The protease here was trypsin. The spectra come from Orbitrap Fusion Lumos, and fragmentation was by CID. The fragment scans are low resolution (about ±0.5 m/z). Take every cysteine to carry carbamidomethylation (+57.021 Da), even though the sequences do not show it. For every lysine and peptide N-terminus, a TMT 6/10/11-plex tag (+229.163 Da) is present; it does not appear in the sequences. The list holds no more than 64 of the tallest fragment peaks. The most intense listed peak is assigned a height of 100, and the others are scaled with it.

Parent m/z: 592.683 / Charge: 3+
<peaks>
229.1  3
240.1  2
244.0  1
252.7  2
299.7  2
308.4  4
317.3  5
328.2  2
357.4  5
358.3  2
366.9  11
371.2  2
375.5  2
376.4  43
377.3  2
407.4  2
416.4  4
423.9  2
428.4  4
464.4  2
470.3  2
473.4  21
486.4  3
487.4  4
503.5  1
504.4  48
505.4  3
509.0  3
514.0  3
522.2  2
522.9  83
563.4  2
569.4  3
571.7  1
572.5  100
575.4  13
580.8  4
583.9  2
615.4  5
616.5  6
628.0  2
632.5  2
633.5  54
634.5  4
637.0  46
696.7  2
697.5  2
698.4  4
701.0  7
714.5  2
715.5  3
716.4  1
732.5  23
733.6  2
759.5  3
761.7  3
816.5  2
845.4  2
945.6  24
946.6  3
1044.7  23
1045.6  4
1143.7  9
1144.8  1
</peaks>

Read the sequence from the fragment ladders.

Precursor record: m/z 592.683 | charge 3+ | neutral mass 1775.027 Da.

The y ions, taken from the C-terminus, build up from water plus a proton (19.018):
y1 376.4: +357.4 = K(+229.16)
y2 504.4: +128.0 = Q
y3 633.5: +129.1 = E
y4 732.5: +99.0 = V
Remaining mass between the last y ion and MH+: 1043.5 = a gap, not read here

b ladder from the N-terminus, baseline proton = 1.007:
b2 428.4: +427.4 = a gap (could be P + T, or V + V, after taking off the terminal +229.16, in either order)
b3 575.4: +147.0 = F
b5 759.5: +184.1 = a gap (could be A + L/I, or P + S, in either order)
b6 816.5: +57.0 = G
b7 945.6: +129.1 = E
b8 1044.7: +99.1 = V
b9 1143.7: +99.0 = V
Last b -> MH+ - H2O (whole peptide): 614.3 = a gap, not read here

From these steps alone: (427.4 Da)F(184.1 Da)GEVVEQK.

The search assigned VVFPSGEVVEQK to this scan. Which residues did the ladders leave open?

427.4: (+229.16)-VV, 427.300 by calculation
184.1: PS, 184.085 by calculation
Total: 1775.023 Da calculated, 1775.027 Da from the precursor.

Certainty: 99%
Labelled peaks: 572.5 [b(9)^2+], 522.9 [b(8)^2+], 633.5 [y(3)], 504.4 [y(2)], 637.0 [b(10)^2+], 376.4 [y(1)], 945.6 [b(7)], 732.5 [y(4)], 1044.7 [b(8)], 473.4 [b(7)^2+], 575.4 [b(3)], 366.9 [y(4)^2+], 1143.7 [b(9)], 701.0 [b(11)^2+], 616.5 [y(3)-17], 317.3 [y(3)^2+], 615.4 [y(3)-18], 428.4 [b(2)], 634.5 [y(3) M+1], 487.4 [y(2)-17], 416.4 [y(5)^2+], 1045.6 [b(8) M+1], 759.5 [b(5)], 505.4 [y(2) M+1], 946.6 [b(7) M+1], 486.4 [y(2)-18], 514.0 [b(8)-18^2+], 563.4 [b(9)-18^2+], 714.5 [y(4)-18], 377.3 [y(1) M+1], 733.6 [y(4) M+1], 816.5 [b(6)], 1144.8 [b(9) M+1]